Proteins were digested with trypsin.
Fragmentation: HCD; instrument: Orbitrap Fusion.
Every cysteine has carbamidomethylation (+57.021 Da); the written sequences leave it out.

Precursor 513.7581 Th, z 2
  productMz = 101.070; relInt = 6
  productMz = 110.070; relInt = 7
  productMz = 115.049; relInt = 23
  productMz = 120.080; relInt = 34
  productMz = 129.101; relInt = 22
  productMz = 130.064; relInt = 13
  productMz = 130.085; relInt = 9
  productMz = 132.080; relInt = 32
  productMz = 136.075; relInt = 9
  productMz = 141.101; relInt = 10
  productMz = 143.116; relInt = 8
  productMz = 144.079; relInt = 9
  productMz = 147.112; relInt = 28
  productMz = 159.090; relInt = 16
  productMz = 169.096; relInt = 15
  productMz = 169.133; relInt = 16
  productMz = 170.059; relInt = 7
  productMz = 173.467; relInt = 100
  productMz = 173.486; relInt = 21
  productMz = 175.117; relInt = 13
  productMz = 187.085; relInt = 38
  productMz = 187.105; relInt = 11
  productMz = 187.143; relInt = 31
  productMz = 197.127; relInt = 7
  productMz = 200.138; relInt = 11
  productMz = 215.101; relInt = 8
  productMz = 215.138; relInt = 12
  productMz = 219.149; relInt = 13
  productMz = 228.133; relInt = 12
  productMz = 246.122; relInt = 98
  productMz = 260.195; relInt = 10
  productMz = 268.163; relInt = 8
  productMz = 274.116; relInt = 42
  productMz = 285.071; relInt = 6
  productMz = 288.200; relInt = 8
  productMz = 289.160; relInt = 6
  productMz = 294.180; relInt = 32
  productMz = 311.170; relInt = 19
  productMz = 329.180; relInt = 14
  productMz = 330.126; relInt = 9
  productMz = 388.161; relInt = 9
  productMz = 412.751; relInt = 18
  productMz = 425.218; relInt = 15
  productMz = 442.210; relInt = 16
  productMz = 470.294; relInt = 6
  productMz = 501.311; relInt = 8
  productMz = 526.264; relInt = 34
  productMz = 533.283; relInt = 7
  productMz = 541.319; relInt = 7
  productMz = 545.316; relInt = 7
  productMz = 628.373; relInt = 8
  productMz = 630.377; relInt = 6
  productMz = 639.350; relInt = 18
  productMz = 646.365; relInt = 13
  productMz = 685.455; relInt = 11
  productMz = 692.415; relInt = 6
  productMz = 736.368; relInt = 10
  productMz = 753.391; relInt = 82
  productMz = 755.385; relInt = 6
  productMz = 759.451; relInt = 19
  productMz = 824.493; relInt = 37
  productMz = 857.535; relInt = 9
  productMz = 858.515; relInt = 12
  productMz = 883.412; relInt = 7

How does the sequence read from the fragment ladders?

Converting the precursor at m/z 513.7581 (2+) to neutral mass gives 1025.502 Da.

y ladder as read from the C-terminus, with water plus a proton (19.018) as the base:
y1 147.112: +128.094 = K
y2 294.180: +147.068 = F
y3 425.218: +131.038 = M
y4 526.264: +101.046 = T
y5 639.350: +113.086 = L/I
y6 753.391: +114.041 = N
Interval from the last y ion to the full peptide (MH+): 273.12 = a gap that may be C(+57.02) + L/I, or S + W (this step gives no order)

b series, read from the N-terminus, beginning at a proton (1.007):
b2 274.116: +273.109 = a gap that may be C(+57.02) + L/I, or S + W (this step gives no order)
b3 388.161: +114.045 = N

Result: [gap 273.109]NLTMFK, incomplete where a mass is shown. L = Leu or Ile.

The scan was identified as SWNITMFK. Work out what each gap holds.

273.109 = SW (calculated 273.111)
Total: 1025.500 Da calculated, 1025.502 Da from the precursor.

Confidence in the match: high, 99%
Peaks accounted for: y1 +K at 147.112; y2 +F at 294.180; y3 +M at 425.218; y4 +T at 526.264; y5 +I at 639.350; y6 +N at 753.391; b2 +SW at 274.116; b3 +N at 388.161; y1-H2O at 129.101; y1-NH3 at 130.085; y5-H2O^2+ at 311.170; y6-NH3 at 736.368; a2 at 246.122; int NIT at 329.180; F immonium at 120.080; W immonium at 159.090